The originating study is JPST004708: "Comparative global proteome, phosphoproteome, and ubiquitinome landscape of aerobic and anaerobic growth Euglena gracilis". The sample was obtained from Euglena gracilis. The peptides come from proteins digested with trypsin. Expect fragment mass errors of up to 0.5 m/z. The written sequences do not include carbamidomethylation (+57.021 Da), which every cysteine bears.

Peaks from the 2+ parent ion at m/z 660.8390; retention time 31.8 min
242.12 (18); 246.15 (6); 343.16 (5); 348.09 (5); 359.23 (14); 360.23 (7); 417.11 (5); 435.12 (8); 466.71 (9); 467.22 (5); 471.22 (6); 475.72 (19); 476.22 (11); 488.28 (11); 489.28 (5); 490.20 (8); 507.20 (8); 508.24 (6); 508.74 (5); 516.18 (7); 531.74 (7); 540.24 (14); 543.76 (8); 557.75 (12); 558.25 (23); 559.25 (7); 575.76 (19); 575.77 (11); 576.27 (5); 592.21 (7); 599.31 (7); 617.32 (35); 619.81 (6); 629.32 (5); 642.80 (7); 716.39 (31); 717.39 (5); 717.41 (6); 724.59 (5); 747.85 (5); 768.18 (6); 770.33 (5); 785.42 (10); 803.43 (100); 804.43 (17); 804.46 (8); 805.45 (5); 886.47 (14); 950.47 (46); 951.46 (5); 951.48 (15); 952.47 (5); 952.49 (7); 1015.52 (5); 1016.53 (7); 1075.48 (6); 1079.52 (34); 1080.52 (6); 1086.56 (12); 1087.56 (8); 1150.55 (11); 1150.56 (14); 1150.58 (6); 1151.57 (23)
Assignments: 246.15 -> y2 +VK; 359.23 -> y3 +I; 488.28 -> y4 +E; 617.32 -> y5 +E; 716.39 -> y6 +V; 803.43 -> y7 +S; 950.47 -> y8 +M[Oxidation]; 475.72 -> y8^2+; 1079.52 -> y9 +E; 540.24 -> y9^2+; 1150.56 -> y10 +A; 575.76 -> y10^2+; 242.12 -> b3 +GIA; 1075.48 -> b10; 471.22 -> y4-17; 599.31 -> y5-18; 785.42 -> y7-18; 466.71 -> y8-18^2+; 343.16 -> a4; 490.20 -> a5; 717.39 -> y6 isotope; 804.43 -> y7 isotope; 951.46 -> y8 isotope; 1080.52 -> y9 isotope
Putative peptide: GIAEM[Oxidation]SVEEIVK
Estimated confidence: 99%
Monoisotopic mass: 1319.6643 Da
Precursor mass error: -0.6 ppm
Intensity explained: 58%
Protein: Protoporphyrinogen oxidase (F5BT24)
Position in protein: 315-326